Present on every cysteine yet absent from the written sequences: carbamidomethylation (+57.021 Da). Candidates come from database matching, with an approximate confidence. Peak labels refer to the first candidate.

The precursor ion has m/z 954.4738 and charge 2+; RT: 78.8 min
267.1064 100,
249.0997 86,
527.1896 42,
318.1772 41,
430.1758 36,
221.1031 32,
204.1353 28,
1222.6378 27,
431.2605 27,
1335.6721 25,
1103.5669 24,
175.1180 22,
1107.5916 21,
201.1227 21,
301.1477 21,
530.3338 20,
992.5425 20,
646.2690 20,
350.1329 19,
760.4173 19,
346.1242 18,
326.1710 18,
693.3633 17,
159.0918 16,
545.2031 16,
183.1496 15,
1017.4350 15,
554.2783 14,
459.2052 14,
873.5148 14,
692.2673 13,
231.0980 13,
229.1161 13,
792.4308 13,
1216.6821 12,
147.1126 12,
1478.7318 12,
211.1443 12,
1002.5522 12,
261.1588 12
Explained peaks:
147.11  y1
204.14  y2
318.18  y3
431.26  y4
530.33  y5
760.42  y7
873.51  y8
1002.55  y9
1216.68  y11
267.11  b2
430.18  b3
545.20  b4
692.27  b5
301.15  y3-NH3
249.10  b2-H2O
527.19  b4-H2O
1017.44  b8-H2O
231.10  int. TE
261.16  int. FL
Suggested sequence: EHYDFLTELTEVLNGK (confidence 99%)
Modified residues: none
Explained intensity: 58%
Source protein: Metalloreductase STEAP4 (STEAP4, Q687X5)
Taxon: Homo sapiens
Precursor neutral mass: 1906.933 Da

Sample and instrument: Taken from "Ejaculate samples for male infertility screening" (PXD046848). Source organism: Homo sapiens. Conditions of this sample: material: whole ejaculate; clinical group: healthy normozoospermic fertile. Peptides were generated by digestion with trypsin. Which instrument? Q Exactive HF.